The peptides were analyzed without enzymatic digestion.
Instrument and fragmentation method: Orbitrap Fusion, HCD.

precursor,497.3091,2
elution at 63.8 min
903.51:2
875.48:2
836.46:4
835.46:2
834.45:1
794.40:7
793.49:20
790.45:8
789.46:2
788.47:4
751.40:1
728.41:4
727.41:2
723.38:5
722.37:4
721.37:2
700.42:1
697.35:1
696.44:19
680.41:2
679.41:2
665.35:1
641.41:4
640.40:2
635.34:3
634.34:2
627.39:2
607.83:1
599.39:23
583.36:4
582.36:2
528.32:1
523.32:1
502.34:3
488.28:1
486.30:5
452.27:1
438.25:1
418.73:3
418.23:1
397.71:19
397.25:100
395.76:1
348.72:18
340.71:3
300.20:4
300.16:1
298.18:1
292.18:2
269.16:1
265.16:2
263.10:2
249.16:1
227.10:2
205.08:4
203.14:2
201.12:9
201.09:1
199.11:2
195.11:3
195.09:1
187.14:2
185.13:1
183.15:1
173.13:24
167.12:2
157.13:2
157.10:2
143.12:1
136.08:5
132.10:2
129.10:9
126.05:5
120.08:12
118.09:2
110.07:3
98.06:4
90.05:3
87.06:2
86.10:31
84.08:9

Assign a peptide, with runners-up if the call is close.
SLPPPTLRI
Match confidence: almost certain, 99%

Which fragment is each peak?
m/z 86.10: imm. L/I
m/z 132.10: y1
m/z 167.12: PP-CO internal
m/z 173.13: a2
m/z 195.11: PP internal
m/z 199.11: PT internal
m/z 201.12: b2
m/z 298.18: b3
m/z 300.20: y5^2
m/z 348.72: y6^2
m/z 397.25: y7^2
m/z 502.34: y4
m/z 582.36: y5-NH3
m/z 599.39: y5
m/z 679.41: y6-NH3
m/z 696.44: y6
m/z 793.49: y7

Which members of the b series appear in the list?
b2 and b3.

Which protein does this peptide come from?
Peroxisomal biogenesis factor 39 (PEX39, Q5I0X4), residues 69 to 77.

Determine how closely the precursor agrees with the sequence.
The error is +1.8 ppm relative to the theoretical m/z of 497.3082.